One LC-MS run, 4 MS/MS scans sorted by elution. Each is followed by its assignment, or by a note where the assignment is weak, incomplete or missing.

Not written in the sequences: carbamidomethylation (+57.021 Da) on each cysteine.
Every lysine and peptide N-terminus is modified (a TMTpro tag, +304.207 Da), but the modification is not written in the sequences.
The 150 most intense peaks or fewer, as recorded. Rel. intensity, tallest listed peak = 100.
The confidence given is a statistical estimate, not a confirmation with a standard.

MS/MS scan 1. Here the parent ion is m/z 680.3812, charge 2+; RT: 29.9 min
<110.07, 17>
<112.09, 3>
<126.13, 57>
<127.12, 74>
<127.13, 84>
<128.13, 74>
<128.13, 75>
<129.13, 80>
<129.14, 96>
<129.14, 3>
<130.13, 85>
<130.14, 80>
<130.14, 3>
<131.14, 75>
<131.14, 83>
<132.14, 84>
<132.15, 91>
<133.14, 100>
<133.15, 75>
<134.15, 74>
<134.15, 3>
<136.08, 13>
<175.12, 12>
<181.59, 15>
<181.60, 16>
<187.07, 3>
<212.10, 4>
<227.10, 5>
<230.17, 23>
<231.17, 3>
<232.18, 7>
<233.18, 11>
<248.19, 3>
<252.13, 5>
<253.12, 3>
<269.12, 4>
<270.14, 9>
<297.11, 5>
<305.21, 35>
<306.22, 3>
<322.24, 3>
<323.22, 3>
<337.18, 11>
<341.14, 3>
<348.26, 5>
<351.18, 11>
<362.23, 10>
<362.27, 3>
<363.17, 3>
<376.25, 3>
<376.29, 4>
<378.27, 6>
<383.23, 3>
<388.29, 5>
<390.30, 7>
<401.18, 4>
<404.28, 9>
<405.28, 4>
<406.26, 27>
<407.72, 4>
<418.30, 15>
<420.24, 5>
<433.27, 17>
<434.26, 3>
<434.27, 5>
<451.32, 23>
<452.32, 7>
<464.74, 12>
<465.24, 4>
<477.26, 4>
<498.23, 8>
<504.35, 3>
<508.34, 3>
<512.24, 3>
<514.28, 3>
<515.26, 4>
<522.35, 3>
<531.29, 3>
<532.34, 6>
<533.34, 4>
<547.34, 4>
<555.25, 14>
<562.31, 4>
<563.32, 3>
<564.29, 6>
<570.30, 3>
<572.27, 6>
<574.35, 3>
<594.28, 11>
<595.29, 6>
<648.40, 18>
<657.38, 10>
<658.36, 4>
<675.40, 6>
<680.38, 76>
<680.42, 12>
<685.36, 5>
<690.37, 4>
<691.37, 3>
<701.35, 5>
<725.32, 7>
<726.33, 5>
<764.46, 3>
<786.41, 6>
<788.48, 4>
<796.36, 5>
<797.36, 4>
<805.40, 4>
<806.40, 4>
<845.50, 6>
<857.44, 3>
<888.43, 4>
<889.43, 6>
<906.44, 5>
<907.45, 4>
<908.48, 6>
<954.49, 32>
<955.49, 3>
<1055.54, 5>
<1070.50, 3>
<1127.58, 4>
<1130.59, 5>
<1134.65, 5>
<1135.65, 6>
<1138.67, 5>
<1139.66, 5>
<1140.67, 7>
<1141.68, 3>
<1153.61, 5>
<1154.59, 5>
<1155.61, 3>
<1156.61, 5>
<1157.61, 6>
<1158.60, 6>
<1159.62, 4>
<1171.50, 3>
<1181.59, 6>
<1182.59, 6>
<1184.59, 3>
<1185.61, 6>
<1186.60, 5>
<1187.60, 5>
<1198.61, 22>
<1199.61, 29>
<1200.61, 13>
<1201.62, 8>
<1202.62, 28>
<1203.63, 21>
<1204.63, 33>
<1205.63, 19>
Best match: TPATLGPNT(+27.99)R (fairly confident, 85%); another sequence or form (doubtful, 15%)
Mods: formylation on T9
Formula: C52[13C]7H99N15[15N]2O19
Matched intensity: 66%
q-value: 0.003
Ions assigned: 175.12: y1, 515.26: y4, 572.27: y5, 685.36: y6, 786.41: y7, 857.44: y8, 954.49: y9, 406.26: b1, 574.35: b3, 675.40: b4, 788.48: b5, 845.50: b6, 401.18: y3-NH3, 498.23: y4-NH3, 555.25: y5-NH3, 378.27: a1, 680.38: precursor++, 112.09: immonium R-NH3, 305.21: whole tag, 126.13: tag reporter, 127.12: tag reporter, 127.13: tag reporter, 128.13: tag reporter, 128.13: tag reporter, 129.13: tag reporter, 129.14: tag reporter, 129.14: tag reporter, 130.13: tag reporter, 130.14: tag reporter, 130.14: tag reporter, 131.14: tag reporter, 131.14: tag reporter, 132.14: tag reporter, 132.15: tag reporter, 133.14: tag reporter, 133.15: tag reporter, 134.15: tag reporter, 134.15: tag reporter, 306.22: whole tag 13C, 955.49: y9 13C

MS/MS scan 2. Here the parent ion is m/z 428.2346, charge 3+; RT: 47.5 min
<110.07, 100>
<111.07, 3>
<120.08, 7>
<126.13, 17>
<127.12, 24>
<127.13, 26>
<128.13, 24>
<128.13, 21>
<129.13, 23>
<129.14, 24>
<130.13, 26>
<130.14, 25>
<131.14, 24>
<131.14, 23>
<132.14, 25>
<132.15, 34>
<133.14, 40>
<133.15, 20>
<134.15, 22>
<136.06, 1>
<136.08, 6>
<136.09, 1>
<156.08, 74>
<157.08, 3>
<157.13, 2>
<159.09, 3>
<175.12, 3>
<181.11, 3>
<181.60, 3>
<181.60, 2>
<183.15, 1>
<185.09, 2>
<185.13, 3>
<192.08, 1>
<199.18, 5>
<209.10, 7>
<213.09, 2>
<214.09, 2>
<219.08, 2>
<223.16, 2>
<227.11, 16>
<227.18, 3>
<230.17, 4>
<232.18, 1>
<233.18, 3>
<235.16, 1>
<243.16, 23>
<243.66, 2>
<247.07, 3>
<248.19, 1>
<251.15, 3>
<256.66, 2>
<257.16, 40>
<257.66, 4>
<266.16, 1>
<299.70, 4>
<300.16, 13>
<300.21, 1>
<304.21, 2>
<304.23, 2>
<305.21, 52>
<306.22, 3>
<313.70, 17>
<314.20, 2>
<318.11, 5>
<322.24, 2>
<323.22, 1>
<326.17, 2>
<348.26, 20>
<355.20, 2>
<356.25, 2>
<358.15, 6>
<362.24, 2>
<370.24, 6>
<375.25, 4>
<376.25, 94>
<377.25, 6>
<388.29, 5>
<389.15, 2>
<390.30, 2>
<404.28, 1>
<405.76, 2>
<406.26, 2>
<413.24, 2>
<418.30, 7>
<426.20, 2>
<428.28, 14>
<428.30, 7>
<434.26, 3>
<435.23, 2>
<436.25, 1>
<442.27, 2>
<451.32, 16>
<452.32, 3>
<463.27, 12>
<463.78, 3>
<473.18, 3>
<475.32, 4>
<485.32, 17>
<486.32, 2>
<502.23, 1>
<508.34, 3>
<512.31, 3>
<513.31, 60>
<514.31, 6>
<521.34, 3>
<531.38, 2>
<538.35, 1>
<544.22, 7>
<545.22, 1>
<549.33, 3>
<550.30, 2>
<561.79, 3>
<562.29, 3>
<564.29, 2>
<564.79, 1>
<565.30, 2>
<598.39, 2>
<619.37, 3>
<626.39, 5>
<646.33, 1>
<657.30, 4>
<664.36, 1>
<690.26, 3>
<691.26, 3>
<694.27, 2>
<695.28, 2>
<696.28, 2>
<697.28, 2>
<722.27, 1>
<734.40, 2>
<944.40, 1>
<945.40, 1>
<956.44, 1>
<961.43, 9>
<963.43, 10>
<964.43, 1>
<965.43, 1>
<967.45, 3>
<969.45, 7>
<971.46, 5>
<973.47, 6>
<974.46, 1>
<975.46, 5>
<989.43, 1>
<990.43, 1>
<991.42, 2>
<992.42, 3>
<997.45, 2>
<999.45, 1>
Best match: AHLLADMAH (confident, 99%)
Mods: only the fixed ones
Formula: C50[13C]7H92N14[15N]2O15S
Matched intensity: 78%
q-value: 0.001
Ions assigned: 156.08: y1, 227.11: y2, 358.15: y3, 473.18: y4, 544.22: y5, 657.30: y6, 376.25: b1, 513.31: b2, 257.16: b2++, 626.39: b3, 313.70: b3++, 370.24: b4++, 405.76: b5++, 463.27: b6++, 209.10: y2-H2O, 348.26: a1, 485.32: a2, 598.39: a3, 157.13: internal LA-CO, 185.13: internal LA, 199.18: internal LL-CO, 219.08: internal DM-CO, 223.16: internal HL-CO, 227.18: internal LL, 247.07: internal DM, 251.15: internal HL, 300.16: internal LAD, 318.11: internal ADM, 389.15: internal ADMA, 413.24: internal LLAD, 110.07: immonium H, 305.21: whole tag, 126.13: tag reporter, 127.12: tag reporter, 127.13: tag reporter, 128.13: tag reporter, 128.13: tag reporter, 129.13: tag reporter, 129.14: tag reporter, 130.13: tag reporter, 130.14: tag reporter, 131.14: tag reporter, 131.14: tag reporter, 132.14: tag reporter, 132.15: tag reporter, 133.14: tag reporter, 133.15: tag reporter, 134.15: tag reporter, 111.07: immonium H 13C, 157.08: y1 13C, 257.66: b2++ 13C, 306.22: whole tag 13C, 314.20: b3++ 13C, 377.25: b1 13C, 406.26: b5++ 13C, 463.78: b6++ 13C, 486.32: a2 13C, 514.31: b2 13C, 545.22: y5 13C

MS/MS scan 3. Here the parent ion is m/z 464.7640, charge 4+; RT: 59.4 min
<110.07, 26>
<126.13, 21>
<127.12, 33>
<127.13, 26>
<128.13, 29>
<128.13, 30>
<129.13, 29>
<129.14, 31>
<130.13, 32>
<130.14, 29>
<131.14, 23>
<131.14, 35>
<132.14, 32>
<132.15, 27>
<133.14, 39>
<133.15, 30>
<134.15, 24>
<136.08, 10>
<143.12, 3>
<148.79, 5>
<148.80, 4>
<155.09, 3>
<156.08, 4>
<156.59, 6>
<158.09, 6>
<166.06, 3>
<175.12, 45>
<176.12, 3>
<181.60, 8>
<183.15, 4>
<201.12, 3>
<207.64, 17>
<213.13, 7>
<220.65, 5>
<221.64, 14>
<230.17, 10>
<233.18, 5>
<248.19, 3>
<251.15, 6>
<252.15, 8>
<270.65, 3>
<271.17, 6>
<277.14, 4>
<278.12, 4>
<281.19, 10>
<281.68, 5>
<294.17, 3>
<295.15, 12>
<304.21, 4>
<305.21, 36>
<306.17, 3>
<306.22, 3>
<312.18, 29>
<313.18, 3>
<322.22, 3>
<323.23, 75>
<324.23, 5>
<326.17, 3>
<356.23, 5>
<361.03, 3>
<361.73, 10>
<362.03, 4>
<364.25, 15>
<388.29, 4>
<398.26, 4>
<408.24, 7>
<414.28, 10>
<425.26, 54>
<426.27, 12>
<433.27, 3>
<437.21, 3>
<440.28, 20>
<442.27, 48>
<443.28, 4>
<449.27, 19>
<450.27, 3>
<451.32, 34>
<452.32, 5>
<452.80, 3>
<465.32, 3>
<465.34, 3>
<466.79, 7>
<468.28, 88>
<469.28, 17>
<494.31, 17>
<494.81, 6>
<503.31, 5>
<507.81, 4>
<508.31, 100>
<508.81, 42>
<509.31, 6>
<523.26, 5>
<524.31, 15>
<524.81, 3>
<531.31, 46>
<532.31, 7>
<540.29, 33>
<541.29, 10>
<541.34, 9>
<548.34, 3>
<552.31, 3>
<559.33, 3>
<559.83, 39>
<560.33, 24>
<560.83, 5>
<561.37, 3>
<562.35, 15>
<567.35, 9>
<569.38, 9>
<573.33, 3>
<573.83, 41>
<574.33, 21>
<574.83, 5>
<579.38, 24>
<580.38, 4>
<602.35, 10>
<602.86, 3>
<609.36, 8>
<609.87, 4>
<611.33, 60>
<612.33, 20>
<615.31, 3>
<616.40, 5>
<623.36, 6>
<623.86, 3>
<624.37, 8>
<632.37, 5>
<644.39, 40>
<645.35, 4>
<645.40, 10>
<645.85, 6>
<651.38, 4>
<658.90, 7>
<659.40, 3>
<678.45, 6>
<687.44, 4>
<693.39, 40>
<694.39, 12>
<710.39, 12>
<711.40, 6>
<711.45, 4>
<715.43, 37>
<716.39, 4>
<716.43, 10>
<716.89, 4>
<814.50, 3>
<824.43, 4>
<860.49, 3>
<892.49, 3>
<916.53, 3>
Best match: MM(+15.99)KDLEGLHR with an M+2 precursor (tentative, 45%); M(+15.99)MKDLEGLHR with an M+2 precursor (tentative, 45%)
Ions assigned (best match): 175.12: y1, 312.18: y2, 156.59: y2++, 425.26: y3, 213.13: y3++, 611.33: y5, 306.17: y5++, 158.09: y1-NH3, 294.17: y2-H2O, 295.15: y2-NH3, 408.24: y3-NH3, 437.21: internal EGLH, 110.07: immonium H, 305.21: whole tag, 126.13: tag reporter, 127.12: tag reporter, 127.13: tag reporter, 128.13: tag reporter, 128.13: tag reporter, 129.13: tag reporter, 129.14: tag reporter, 130.13: tag reporter, 130.14: tag reporter, 131.14: tag reporter, 131.14: tag reporter, 132.14: tag reporter, 132.15: tag reporter, 133.14: tag reporter, 133.15: tag reporter, 134.15: tag reporter, 176.12: y1 13C, 306.22: whole tag 13C, 313.18: y2 13C, 426.27: y3 13C, 612.33: y5 13C

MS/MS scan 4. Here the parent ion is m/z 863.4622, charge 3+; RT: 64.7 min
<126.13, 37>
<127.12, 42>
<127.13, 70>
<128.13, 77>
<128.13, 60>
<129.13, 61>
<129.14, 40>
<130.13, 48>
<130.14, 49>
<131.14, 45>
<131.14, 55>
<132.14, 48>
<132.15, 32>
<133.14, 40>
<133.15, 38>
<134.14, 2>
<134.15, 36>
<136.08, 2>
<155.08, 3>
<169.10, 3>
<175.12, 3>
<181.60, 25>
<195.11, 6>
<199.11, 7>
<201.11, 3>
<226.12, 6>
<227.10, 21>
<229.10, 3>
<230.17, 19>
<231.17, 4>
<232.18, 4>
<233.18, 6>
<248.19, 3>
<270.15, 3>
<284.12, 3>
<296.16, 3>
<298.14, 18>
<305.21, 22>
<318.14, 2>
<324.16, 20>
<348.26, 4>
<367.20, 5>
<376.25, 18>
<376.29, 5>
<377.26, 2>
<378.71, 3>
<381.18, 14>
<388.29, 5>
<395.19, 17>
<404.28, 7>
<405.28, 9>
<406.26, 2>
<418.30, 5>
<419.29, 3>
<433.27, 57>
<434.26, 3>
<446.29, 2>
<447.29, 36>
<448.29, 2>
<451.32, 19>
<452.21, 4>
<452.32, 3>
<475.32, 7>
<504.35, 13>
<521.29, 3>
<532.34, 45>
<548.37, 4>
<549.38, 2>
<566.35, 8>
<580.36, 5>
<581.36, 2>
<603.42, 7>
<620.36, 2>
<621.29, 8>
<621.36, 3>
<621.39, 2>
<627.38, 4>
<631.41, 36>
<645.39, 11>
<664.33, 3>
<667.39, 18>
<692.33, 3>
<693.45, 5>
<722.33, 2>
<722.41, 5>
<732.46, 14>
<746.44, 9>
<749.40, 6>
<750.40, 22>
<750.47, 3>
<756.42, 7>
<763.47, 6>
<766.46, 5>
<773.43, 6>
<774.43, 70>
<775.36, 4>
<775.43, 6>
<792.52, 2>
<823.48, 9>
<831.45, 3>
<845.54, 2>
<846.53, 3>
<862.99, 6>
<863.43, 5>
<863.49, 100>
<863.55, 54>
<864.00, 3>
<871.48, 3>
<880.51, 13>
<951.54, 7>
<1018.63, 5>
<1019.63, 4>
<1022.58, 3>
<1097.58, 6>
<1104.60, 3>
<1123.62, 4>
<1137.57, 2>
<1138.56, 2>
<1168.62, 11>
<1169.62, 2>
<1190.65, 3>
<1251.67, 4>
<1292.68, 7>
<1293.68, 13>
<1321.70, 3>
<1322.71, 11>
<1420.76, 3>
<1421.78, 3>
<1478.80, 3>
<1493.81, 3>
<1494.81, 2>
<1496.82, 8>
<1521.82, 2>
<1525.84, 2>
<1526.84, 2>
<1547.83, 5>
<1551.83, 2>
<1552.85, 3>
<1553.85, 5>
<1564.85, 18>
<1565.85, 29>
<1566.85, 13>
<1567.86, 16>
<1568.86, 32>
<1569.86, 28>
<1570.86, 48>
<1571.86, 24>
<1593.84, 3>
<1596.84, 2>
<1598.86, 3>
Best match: AAPTEPPEAPEATAAGGVTS(+27.99)K (fairly confident, 90%)
Mods: formylation on S20
Formula: C100[13C]14H184N24[15N]4O39
Matched intensity: 55%
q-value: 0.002
Ions assigned: 451.32: y1, 566.35: y2, 667.39: y3, 766.46: y4, 823.48: y5, 880.51: y6, 951.54: y7, 1022.58: y8, 1123.62: y9, 1420.76: y12, 376.25: b1, 447.29: b2, 645.39: b4, 774.43: b5, 871.48: b6, 1097.58: b8, 1168.62: b9, 627.38: b4-H2O, 756.42: b5-H2O, 348.26: a1, 419.29: a2, 746.44: a5, 270.15: internal APT, 298.14: internal PEA, 324.16: internal EPP, 395.19: internal PPEA, 621.29: internal PPEAPE, 305.21: whole tag, 126.13: tag reporter, 127.12: tag reporter, 127.13: tag reporter, 128.13: tag reporter, 128.13: tag reporter, 129.13: tag reporter, 129.14: tag reporter, 130.13: tag reporter, 130.14: tag reporter, 131.14: tag reporter, 131.14: tag reporter, 132.14: tag reporter, 132.15: tag reporter, 133.14: tag reporter, 133.15: tag reporter, 134.14: tag reporter, 134.15: tag reporter, 377.26: b1 13C, 448.29: b2 13C, 452.32: y1 13C, 775.43: b5 13C, 1169.62: b9 13C

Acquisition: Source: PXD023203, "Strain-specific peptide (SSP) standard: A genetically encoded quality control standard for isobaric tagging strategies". The sample under study is from Mus musculus. A TMTpro 16-plex reference sample built from liver proteomes of eight genetically divergent mouse strains serves as a standard to measure reporter-ion interference, using peptides carrying strain-specific missense variants. The same mixed standard was injected in triplicate with three acquisition methods (high-resolution MS2, SPS-MS3, real-time-search MS3), each with and without FAIMS ion mobility. Experimental condition: material: liver; mixed channels: liver from 8 mouse strains (129S1/SvImJ, A/J, C57BL/6J, CAST/EiJ, NOD/ShiLtJ, NZO/HlLtJ, PWK/PhJ, WSB/EiJ). Digestion enzyme: trypsin. Instrument: Orbitrap Eclipse (fragmentation by HCD).